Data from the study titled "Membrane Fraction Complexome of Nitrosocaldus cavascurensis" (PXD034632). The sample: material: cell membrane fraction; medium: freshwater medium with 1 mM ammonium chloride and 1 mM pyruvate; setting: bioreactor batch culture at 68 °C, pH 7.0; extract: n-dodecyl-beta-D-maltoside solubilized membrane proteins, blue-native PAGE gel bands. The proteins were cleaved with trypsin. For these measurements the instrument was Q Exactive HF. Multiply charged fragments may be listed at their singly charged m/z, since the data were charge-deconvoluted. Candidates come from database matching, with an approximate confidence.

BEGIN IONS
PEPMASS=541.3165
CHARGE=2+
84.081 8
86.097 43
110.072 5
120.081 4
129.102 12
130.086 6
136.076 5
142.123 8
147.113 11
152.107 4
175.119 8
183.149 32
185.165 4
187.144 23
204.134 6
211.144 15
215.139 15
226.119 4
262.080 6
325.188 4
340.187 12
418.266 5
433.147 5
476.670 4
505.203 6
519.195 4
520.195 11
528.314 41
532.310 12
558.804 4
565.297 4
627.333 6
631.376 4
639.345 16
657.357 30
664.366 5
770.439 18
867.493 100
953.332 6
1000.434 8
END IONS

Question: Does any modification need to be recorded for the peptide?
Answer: No, there is none to report.

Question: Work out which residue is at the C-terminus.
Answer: Lysine, i.e. K.

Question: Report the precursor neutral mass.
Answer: First m/z − 1.00728, then × 2: 1080.618 Da.

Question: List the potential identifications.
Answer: LTPIEPQVGK, 0.99

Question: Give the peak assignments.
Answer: immonium K-NH3 (84.081) | immonium L/I (86.097) | y1-H2O (129.102) | y1-NH3 (130.086) | y1 (147.113) | int(PI-CO) (183.149) | a2 (187.144) | y2 (204.134) | int(PI) (211.144) | b2 (215.139) | int(PQ) (226.119) | int(PQV) (325.188) | int(PIE) (340.187) | y5 (528.314) | precursor-H2O 2+ (532.310) | int(PIEPQ) (565.297) | y6-H2O (639.345) | y6 (657.357) | int(PIEPQV) (664.366) | y7 (770.439) | y8 (867.493)

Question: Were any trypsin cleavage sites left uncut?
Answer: No site was missed.

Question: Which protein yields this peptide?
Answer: Ammonia monooxygenase subunit A (amoA, A0A2I7UGI1), residues 166 to 175.